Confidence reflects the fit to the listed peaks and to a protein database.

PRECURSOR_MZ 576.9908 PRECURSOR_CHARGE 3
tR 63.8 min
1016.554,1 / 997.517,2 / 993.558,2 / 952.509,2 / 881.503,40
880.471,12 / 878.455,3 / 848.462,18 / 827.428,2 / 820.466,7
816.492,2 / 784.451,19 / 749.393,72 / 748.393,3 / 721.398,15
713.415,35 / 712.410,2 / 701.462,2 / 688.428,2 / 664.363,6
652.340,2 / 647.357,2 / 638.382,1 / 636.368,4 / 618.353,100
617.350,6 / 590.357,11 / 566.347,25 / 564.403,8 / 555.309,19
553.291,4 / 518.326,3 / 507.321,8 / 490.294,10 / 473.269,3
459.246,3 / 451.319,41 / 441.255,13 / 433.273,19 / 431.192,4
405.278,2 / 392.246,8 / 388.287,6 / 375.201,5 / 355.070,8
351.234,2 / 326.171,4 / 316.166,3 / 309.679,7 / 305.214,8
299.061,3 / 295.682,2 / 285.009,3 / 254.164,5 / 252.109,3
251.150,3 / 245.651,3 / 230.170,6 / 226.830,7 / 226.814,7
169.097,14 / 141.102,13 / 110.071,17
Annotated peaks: 618.35 = b3, 749.39 = b4, 451.32 = y1, 881.50 = y5, 713.42 = y3, 566.35 = y2, 433.27 = b1, 784.45 = y4, 848.46 = b5, 721.40 = a4, 169.10 = internal PA, 441.26 = y5++, 141.10 = internal PA-CO, 590.36 = a3, 490.29 = b2, 305.21 = tag ion, 820.47 = a5, 431.19 = internal PAFD, 473.27 = b2-NH3, 316.17 = internal PAF, 405.28 = a1, 1016.55 = b7
Possible identities: {"[TMTpro]-QGQMVPAFDK[TMTpro]": "secure"}
Mods: a TMTpro tag on the N-terminus and a TMTpro tag on K10
Elemental formula: C65[13C]14H127N15[15N]4O21S
Mass error: -1.2 ppm
Share of listed intensity explained: 71%
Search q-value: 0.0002
Residues whose order the peaks leave open: none

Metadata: Proteins were cut into peptides with trypsin. Data acquired on Orbitrap Fusion Lumos.